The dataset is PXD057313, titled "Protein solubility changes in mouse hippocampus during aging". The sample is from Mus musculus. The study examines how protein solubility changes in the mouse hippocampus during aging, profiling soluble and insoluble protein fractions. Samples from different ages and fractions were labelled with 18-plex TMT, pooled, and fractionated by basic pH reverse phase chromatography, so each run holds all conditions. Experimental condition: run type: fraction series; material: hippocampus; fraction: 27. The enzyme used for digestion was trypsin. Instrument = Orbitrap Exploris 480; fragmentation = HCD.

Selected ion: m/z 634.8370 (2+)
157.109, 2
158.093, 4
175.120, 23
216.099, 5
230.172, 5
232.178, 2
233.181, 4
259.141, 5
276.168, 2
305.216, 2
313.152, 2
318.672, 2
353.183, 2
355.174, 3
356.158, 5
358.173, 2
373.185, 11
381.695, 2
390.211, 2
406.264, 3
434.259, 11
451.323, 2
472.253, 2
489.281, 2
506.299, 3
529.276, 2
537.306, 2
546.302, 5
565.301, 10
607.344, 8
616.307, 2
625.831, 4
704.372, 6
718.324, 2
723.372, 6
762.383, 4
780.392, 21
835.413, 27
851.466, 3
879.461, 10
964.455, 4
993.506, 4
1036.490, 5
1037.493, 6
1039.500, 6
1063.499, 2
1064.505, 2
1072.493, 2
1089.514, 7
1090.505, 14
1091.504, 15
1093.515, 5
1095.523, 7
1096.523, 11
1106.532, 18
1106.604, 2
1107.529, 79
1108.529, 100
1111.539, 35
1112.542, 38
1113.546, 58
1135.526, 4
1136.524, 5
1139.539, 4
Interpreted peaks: 175.120 y1, 276.168 y2, 390.211 y3, 489.281 y4, 546.302 y5, 704.372 y7, 835.413 y8, 434.259 b1, 565.301 b2, 723.372 b4, 780.392 b5, 879.461 b6, 993.506 b7, 157.109 y1-H2O, 158.093 y1-NH3, 259.141 y2-NH3, 373.185 y3-NH3, 472.253 y4-NH3, 529.276 y5-NH3, 616.307 y6-NH3, 762.383 b5-H2O, 406.264 a1, 537.306 a2, 851.466 a6, 625.831 precursor-H2O++, 216.099 internal ASG, 358.173 internal SGVN, 305.216 cleaved tag
Peptide matches:
#1 (tmtpro)-EMASGVNTR | 99%
Modifications: a TMTpro tag on the N-terminus; Formula: C45[13C]7H90N14[15N]2O18S; Calculated mass: 1267.6515 Da; Precursor error: +6.2 ppm; Explained intensity: 28%; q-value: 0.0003; Species: Mus musculus; Neutral mass: 1267.659 Da; Residues the ladder does not order: A3-S4